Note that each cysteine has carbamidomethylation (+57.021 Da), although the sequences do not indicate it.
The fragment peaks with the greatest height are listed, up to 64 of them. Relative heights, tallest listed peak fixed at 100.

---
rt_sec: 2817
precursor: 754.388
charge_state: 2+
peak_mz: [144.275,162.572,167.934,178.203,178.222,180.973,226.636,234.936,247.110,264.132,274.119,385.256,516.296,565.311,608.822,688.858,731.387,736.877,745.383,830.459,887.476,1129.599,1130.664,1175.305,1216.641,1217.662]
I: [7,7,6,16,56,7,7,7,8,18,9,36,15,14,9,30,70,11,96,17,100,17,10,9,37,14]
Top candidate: QYSK[GG]GVSQMPLR - secure, 99%
Mods: a diglycine remnant of ubiquitin on K4 | Formula: C64H106N20O20S | Monoisotopic mass: 1506.7613 Da | Bond coverage: 7 of 11 | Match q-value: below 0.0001 | Source protein: Bifunctional purine biosynthesis protein ATIC (ATIC, P31939) | Location: 196-207 | Organism: Homo sapiens | Measured neutral mass: 1506.761 Da | Order taken from the database: Q1-Y2, S7-Q8, P10-R12
Marked peaks:
264.132,a2
274.119,b2-H2O
385.256,y3
516.296,y4
565.311,y9^2+
608.822,y10^2+
731.387,y6
745.383,precursor-H2O^2+
830.459,y7
887.476,y8
1216.641,y10

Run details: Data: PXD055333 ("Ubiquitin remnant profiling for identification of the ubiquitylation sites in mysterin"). organism=Homo sapiens. Experimental condition: strain: HEK293T; material: cells; genotype: mysterin RING finger mutant (H4014N) overexpression; extract: K-ε-GG ubiquitin remnant peptide enrichment. Proteolysis was carried out with trypsin. MS2 spectra: HCD, acquired on Orbitrap Fusion Lumos.